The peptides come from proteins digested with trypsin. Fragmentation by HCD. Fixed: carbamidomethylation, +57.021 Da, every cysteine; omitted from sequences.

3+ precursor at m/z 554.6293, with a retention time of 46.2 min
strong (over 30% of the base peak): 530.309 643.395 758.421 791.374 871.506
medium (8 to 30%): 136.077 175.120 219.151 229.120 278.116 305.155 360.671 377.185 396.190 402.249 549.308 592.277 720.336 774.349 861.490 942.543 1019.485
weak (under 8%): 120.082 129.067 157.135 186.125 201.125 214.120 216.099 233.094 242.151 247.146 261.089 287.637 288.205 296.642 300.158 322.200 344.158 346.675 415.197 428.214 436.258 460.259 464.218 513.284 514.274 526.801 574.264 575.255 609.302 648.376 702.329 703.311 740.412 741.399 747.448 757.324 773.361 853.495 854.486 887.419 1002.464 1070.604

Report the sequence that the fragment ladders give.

The neutral mass is 1660.866 Da for the 3+ precursor at m/z 554.6293.

y ions, from the C-terminus, starting at water plus a proton (19.018):
y1 175.120: +156.102 = R
y2 288.205: +113.085 = L/I
y3 402.249: +114.044 = N
y4 530.309: +128.060 = Q
y5 643.395: +113.086 = L/I
y6 758.421: +115.026 = D
y7 871.506: +113.085 = L/I
y8 942.543: +71.037 = A
y9 1070.604: +128.061 = Q
Last y -> MH+ (whole peptide): 591.27 = a gap of unknown composition

The b series goes from the N-terminus, and its starting value is a proton (1.007):
b2 278.116: +277.109 = a gap that could be N + Y
b3 377.185: +99.069 = V
b4 464.218: +87.033 = S
b5 592.277: +128.059 = Q
b6 720.336: +128.059 = Q
b7 791.374: +71.038 = A
b9 1019.485: +228.111 = a gap that could be D + L/I, or E + V, or M + P

Result: (277.109 Da)VSQQALDLQNLR, incomplete where a mass is shown. Read L as L or I.

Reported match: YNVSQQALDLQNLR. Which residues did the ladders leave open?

The gap of 277.109 is YN, calculated 277.106.
Whole peptide: calculated 1660.853 Da, measured 1660.866.

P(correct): 0.99
Assignments:
Imm-Y	136.077
y1+	175.120
internal NV-CO	186.125
internal LD-CO	201.125
internal NV	214.120
internal SQ	216.099
internal LD	229.120
internal LQ	242.151
b2-NH3+	261.089
b2+	278.116
y2+	288.205
internal ALD	300.158
y5++	322.200
internal SQQ	344.158
b3+	377.185
y3+	402.249
internal SQQA	415.197
internal QALD	428.214
y7++	436.258
b4+	464.218
y4-NH3+	513.284
y9-H2O++	526.801
y4+	530.309
b5-H2O+	574.264
b5-NH3+	575.255
b5+	592.277
y5+	643.395
b6-H2O+	702.329
b6-NH3+	703.311
b6+	720.336
y6-H2O+	740.412
y6-NH3+	741.399
y6+	758.421
b7-H2O+	773.361
b7-NH3+	774.349
b7+	791.374
y7-H2O+	853.495
y7-NH3+	854.486
y7+	871.506
y8+	942.543
b9-NH3+	1002.464
b9+	1019.485
y9+	1070.604